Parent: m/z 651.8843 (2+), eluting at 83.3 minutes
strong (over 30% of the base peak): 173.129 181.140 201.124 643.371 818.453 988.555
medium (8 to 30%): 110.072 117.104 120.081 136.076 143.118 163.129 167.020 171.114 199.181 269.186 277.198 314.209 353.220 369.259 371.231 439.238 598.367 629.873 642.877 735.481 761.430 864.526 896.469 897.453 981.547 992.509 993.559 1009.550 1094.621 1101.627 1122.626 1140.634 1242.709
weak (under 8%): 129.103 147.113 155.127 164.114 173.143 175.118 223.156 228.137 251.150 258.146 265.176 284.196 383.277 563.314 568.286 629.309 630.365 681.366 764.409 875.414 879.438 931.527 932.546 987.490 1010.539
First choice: R[Label:13C(6)]FEELTNLIR[Label:13C(6)]
Posterior probability: 0.99
Molecular formula: C45[13C]12H95N17O17
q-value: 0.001
Observed mass: 1301.754 Da
Peak labels: precursor-NH3++ at 643.371, y1 at 181.140, b7 at 896.469, b9 at 1122.626, b8 at 1009.550, Imm-F at 120.081, y9 at 1140.634, y1-H2O at 163.129, y7 at 864.526, b3 at 439.238, a8 at 981.547, precursor-H2O++ at 642.877, y8 at 993.559, b8-NH3 at 992.509, y2-NH3 at 277.198, y6 at 735.481, b4 at 568.286, b5 at 681.366, b7-NH3 at 879.438, b6-H2O at 764.409, y1-NH3 at 164.114

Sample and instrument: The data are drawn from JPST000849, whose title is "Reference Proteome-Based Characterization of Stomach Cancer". Source species: Homo sapiens. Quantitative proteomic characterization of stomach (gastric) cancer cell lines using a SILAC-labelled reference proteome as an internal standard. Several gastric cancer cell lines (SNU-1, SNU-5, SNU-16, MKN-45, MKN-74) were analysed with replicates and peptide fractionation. Conditions of this sample: strain: SNU-1; material: cells; health: stomach cancer; fraction: fraction 7. Proteins were proteolysed with trypsin. Tandem mass spectra were obtained on Q Exactive by means of HCD fragmentation.